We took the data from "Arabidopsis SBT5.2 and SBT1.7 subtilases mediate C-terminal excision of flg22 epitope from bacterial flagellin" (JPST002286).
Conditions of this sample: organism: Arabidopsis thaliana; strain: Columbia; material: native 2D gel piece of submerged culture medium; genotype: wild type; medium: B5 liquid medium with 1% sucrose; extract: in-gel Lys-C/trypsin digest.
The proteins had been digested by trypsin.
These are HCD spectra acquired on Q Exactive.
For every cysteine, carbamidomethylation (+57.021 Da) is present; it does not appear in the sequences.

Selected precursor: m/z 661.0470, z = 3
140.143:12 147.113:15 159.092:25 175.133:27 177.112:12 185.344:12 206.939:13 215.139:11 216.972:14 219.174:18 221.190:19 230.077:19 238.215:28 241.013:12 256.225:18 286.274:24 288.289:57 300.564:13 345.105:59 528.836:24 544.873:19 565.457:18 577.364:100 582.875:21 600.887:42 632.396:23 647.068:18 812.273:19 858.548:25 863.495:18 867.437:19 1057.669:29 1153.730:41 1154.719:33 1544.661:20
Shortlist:
#1 DNDLTGIVPPTLLTLASLK: fairly confident
Modifications: none; Calculated mass: 1980.1143 Da; Error: +2.5 ppm; Matched intensity: 32%; Backbone bonds with an ion: 6 of 18; Neutral mass: 1980.119 Da; Stretches of unproven order: D1-N2, L4-V8, P10-L13, T14-L18
Peak assignments:
140.143 12 unknown
147.113 15 y1
159.092 25 unknown
175.133 27 unknown
177.112 12 unknown
185.344 12 unknown
206.939 13 unknown
215.139 11 unknown
216.972 14 unknown
219.174 18 unknown
221.190 19 unknown
230.077 19 b2
238.215 28 unknown
241.013 12 unknown
256.225 18 unknown
286.274 24 unknown
288.289 57 unknown
300.564 13 unknown
345.105 59 b3
528.836 24 y10 2+
544.873 19 unknown
565.457 18 unknown
577.364 100 y11 2+
582.875 21 unknown
600.887 42 unknown
632.396 23 y6
647.068 18 unknown
812.273 19 unknown
858.548 25 unknown
863.495 18 unknown
867.437 19 unknown
1057.669 29 unknown
1153.730 41 y11
1154.719 33 unknown
1544.661 20 unknown